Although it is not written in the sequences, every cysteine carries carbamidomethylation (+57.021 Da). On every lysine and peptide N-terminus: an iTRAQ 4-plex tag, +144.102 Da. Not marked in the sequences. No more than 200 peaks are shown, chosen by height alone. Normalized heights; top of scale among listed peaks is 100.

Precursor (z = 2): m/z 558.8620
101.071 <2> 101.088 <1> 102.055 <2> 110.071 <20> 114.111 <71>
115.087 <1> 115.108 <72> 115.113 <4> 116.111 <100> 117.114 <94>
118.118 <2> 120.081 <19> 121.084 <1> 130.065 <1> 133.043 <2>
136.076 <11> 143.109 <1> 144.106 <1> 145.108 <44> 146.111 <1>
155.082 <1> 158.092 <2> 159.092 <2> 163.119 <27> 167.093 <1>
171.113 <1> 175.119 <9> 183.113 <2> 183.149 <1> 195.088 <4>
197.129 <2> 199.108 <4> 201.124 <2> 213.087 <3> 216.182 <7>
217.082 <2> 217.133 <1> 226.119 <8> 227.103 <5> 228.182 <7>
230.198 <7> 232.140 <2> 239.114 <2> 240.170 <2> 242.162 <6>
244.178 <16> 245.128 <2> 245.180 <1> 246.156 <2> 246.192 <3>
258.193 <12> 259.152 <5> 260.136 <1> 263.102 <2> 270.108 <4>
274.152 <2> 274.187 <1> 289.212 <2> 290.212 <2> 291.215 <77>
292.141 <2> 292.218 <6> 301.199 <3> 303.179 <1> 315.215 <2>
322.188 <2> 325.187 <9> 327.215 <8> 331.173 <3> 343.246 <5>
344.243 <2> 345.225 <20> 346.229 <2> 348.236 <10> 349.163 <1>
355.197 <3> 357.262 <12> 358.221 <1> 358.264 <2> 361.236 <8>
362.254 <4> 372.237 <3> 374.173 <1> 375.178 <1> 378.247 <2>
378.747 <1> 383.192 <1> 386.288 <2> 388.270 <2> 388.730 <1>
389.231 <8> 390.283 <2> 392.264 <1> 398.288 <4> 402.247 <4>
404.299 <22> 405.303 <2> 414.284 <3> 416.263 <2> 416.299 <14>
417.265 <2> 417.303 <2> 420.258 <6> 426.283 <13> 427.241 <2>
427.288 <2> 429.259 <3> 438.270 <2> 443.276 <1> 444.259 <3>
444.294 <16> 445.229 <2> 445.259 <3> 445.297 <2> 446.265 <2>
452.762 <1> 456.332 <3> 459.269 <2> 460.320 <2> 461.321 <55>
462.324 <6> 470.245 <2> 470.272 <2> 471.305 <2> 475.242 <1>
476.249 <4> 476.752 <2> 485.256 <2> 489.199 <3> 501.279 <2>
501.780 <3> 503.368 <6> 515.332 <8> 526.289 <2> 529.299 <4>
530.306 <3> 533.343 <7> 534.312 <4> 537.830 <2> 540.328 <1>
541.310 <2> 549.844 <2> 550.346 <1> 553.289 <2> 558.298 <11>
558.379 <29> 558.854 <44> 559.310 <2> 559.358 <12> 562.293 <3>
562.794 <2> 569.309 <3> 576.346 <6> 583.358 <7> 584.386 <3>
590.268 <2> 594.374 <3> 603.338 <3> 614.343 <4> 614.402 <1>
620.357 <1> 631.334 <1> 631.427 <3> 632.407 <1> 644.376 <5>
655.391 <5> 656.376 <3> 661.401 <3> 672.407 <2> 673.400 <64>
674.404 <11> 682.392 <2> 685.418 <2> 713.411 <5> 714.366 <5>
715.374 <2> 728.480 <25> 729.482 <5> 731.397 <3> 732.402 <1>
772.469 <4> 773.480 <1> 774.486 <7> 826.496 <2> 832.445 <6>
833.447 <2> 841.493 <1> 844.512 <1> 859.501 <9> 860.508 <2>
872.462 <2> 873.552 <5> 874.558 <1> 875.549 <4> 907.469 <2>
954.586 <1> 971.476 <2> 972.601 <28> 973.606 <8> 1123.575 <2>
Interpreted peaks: y1 +K = 291.215, y2 +E = 420.258, y3 +L = 533.343, y4 +Q = 661.401, y5 +L = 774.486, y6 +V = 873.552, b1 +V = 244.178, b2 +V = 343.246, b3 +L = 456.332, b4 +Q = 584.386, y1-NH3 = 274.187, y2-H2O = 402.247, y3-H2O = 515.332, y4-NH3 = 644.376, a1 = 216.182, immonium Q = 101.071, immonium E = 102.055, tag ion = 145.108, reporter = 114.111, reporter = 115.108, reporter = 115.113, reporter = 116.111, reporter = 117.114, reporter 13C = 118.118, tag ion 13C = 146.111, b1 13C = 245.180, y1 13C = 292.218, y6 13C = 874.558
Rank 1: VVLQLEK [0.99]
Mass error: -5.7 ppm
Intensity explained: 38%
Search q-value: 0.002

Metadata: Sample species: Mus musculus. Conditions of this sample: material: sperm; itraq mix: Cmtm4 knockout and wild type. The protease here was trypsin. MS/MS acquired on Q Exactive.